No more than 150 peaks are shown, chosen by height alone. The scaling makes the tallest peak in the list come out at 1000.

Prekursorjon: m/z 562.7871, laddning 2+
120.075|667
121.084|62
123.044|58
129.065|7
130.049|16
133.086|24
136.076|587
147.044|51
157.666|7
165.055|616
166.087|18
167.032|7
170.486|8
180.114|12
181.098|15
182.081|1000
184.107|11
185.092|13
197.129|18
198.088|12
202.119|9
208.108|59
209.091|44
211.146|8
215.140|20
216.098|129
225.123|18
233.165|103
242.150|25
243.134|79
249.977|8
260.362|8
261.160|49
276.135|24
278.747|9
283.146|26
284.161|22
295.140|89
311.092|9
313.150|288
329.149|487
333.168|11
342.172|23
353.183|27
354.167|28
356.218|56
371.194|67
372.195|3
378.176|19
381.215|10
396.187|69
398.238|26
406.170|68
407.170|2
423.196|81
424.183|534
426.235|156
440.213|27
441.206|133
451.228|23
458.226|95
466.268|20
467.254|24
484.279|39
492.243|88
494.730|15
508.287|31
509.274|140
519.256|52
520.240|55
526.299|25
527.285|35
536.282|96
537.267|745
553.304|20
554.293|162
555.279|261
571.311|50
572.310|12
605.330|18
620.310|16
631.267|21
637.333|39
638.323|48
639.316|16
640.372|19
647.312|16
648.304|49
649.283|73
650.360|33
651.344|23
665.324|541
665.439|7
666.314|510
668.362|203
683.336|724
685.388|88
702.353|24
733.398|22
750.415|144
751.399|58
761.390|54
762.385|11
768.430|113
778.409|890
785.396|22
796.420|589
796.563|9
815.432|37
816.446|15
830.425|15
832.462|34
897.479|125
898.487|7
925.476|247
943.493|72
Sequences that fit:
1. QPSQLELFY (prob. 99%)
Matched intensity: 72%
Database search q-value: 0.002
Source protein: NACHT, LRR and PYD domains-containing protein 3 (NLRP3, Q96P20)
Interpreted peaks:
  182.081 y1+
  329.149 y2+
  313.150 b3+
  441.206 b4+
  554.293 b5+
  683.336 b6+
  796.420 b7+
  943.493 b8+
  208.108 b2-H2O+
  209.091 b2-NH3+
  295.140 b3-H2O+
  423.196 b4-H2O+
  424.183 b4-NH3+
  536.282 b5-H2O+
  537.267 b5-NH3+
  665.324 b6-H2O+
  666.314 b6-NH3+
  778.409 b7-H2O+
  925.476 b8-H2O+
  526.299 a5+
  768.430 a7+
  185.092 internal PS
  198.088 internal SQ-H2O
  215.140 internal LE-CO
  216.098 internal SQ
  225.123 internal LE-H2O
  233.165 internal LF-CO
  242.150 internal QL
  243.134 internal LE
  261.160 internal LF
  353.183 internal QLE-H2O
  356.218 internal LEL
  371.194 internal QLE
  426.235 internal PSQL
  458.226 internal SQLE
  484.279 internal QLEL
  555.279 internal PSQLE
  668.362 internal PSQLEL
  136.076 Imm-Y
  372.195 internal QLE M+1

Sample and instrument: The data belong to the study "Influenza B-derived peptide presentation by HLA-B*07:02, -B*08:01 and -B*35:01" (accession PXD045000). Sampled organism(s): Homo sapiens. The sample: strain: C1R.B*35:01; material: B-lymphoblastoid cells; genotype: transfected with HLA-B*35:01; treatment: uninfected; extract: HLA class I peptides immunopurified with W6/32 antibody; fraction: pool 8. Enzyme field: none; sample not digested. The mass spectrometer used for acquisition was Q Exactive.